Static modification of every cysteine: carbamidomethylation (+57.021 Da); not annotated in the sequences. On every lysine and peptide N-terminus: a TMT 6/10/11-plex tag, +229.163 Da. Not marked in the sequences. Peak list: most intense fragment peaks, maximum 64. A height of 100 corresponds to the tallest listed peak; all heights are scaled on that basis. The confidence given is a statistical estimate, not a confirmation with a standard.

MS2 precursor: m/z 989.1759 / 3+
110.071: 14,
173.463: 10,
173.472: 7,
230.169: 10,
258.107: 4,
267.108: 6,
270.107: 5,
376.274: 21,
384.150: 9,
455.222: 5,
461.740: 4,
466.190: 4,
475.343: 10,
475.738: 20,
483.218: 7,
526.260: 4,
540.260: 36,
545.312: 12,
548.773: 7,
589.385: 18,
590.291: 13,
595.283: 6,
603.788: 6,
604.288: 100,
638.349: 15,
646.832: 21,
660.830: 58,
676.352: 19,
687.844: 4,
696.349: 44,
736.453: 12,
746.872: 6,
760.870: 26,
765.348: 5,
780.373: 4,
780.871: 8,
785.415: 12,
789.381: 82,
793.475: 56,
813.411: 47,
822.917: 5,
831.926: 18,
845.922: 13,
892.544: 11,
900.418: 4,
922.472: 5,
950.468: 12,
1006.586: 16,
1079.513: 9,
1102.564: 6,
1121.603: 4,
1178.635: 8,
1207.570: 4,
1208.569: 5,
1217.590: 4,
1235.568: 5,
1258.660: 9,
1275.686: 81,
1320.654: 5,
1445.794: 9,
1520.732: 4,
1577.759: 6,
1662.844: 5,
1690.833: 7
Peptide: SVEMHHEQLAEGLPGDNVGFNVK
Assignment confidence: very high
Formula: C124[13C]8H207N33[15N]2O40S
Calculated monoisotopic mass: 2964.5169 Da
Precursor error: -3.7 ppm
Explained intensity: 86%
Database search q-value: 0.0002
Precursor neutral mass: 2964.506 Da
Fragment assignments: imm. H at 110.07; cleaved tag at 230.17; EQ internal at 258.11; HE internal at 267.11; PGD internal at 270.11; y1 at 376.27; PGDN internal at 384.15; y2 at 475.34; b6^2 at 475.74; PGDNV internal at 483.22; b7^2 at 540.26; b3 at 545.31; y3 at 589.39; b8-H2O^2 at 595.28; b8^2 at 604.29; y10^2 at 638.35; b9^2 at 660.83; b4 at 676.35; b10^2 at 696.35; y4 at 736.45; b11^2 at 760.87; b12-H2O^2 at 780.37; b12-NH3^2 at 780.87; a5 at 785.42; b12^2 at 789.38; y5 at 793.48; b5 at 813.41; b13^2 at 845.92; y6 at 892.54; a6 at 922.47; b6 at 950.47; y7 at 1006.59; b7 at 1079.51; y8 at 1121.60; y9 at 1178.64; b8 at 1207.57; b8 M+1 at 1208.57; y10-NH3 at 1258.66; y10 at 1275.69; b9 at 1320.65; y12 at 1445.79; b11 at 1520.73; b12 at 1577.76; a13 at 1662.84; b13 at 1690.83

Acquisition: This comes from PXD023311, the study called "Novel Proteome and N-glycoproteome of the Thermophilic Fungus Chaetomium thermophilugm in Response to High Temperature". The sample material stems from Thermochaetoides thermophila. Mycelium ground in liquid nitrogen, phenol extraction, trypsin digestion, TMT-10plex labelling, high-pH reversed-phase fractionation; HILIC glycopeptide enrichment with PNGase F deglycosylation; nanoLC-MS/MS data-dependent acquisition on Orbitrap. Recorded for this sample: strain: CGMCC 3.17990; material: mycelium; medium: CCM medium; time: 3 days growth; temperature: 30, 50 and 55 °C mixed in one TMT set; fraction: 14. The proteins were cleaved with trypsin. Tandem mass spectra were obtained on Q Exactive Plus by means of HCD fragmentation.